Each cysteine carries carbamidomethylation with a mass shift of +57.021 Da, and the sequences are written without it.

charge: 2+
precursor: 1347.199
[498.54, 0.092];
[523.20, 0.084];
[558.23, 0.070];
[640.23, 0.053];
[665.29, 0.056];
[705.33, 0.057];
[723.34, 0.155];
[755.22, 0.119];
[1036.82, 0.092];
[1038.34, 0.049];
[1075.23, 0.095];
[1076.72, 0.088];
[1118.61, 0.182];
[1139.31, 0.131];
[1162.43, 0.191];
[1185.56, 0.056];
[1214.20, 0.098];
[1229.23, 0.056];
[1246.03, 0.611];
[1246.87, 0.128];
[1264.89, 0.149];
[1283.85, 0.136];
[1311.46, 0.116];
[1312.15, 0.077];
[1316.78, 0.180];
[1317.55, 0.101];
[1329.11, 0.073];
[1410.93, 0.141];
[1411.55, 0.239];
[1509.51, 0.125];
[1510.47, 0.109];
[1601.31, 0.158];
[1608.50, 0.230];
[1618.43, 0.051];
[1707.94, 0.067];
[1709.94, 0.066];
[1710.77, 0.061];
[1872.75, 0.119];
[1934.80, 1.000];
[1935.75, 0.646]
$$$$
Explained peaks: 1934.80 is y18 | 1935.75 is y18 13C | 1246.03 is y24^2+ | 1608.50 is y15 | 1162.43 is y11 | 1118.61 is y21^2+ | 1509.51 is y14 | 755.22 is y14^2+ | 1510.47 is y14 13C | 1075.23 is y10 | 1709.94 is y16 | 1710.77 is y16 13C | 665.29 is y6 | 1618.43 is b16
Top hit: TTPSATSLPQTVVM[Oxidation]TSPVTLTSQTTK
Match confidence: good
Elemental formula: C114H197N29O43S; Theoretical neutral mass: 2692.3841 Da; Bonds covered: 9 of 25; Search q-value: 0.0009; Observed mass: 2692.383 Da; Residues whose order the peaks leave open: P3-A5, T6-L8, P9-Q10, V13-T15, P17-L20, T21-K26

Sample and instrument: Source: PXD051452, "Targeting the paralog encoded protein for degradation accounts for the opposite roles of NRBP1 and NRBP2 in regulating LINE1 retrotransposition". Derived from Homo sapiens. Experimental condition: strain: MCF-7; material: cells; extract: immunoprecipitate, in-gel trypsin digest. Cleavage enzyme: trypsin. The fragment scans are low resolution (about ±0.5 m/z).